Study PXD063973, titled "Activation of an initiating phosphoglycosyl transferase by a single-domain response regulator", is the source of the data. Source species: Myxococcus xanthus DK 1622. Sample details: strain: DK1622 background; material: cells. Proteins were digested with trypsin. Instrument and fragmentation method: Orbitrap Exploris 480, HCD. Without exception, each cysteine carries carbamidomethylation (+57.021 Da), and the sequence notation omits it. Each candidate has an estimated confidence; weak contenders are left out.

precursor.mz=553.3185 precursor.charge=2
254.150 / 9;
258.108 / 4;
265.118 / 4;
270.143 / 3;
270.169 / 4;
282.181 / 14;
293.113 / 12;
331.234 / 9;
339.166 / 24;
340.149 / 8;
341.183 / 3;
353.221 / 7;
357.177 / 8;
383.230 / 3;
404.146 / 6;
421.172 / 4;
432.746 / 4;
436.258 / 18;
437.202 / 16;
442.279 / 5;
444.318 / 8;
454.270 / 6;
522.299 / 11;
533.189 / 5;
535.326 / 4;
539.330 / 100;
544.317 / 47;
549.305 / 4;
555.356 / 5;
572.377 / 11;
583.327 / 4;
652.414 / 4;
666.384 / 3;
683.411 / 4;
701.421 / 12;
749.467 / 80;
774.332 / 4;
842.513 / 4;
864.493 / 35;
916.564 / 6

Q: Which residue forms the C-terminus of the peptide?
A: Arginine, written R.

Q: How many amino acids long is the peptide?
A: Residues: 10.

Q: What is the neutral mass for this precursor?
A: 1104.622 Da; that is (m/z − 1.00728) times 2.

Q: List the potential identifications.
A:
  QLDPIPGPLR: 0.90

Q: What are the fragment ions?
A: y4 at 442.279; y5 at 539.330; y5²⁺ at 270.169; y6 at 652.414; y7 at 749.467; y8 at 864.493; b3 at 357.177; y5-NH3 at 522.299; b3-H2O at 339.166; b3-NH3 at 340.149; b4-NH3 at 437.202; b5-H2O at 549.305; prec-H2O²⁺ at 544.317

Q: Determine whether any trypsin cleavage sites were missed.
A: Missed sites: 0.

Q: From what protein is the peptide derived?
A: Lon protease 2 (lon2, P36774), residues 497 to 506 (not unique: other genes encoding it, 1).

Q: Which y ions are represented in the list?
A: y4, y5, y6, y7 and y8.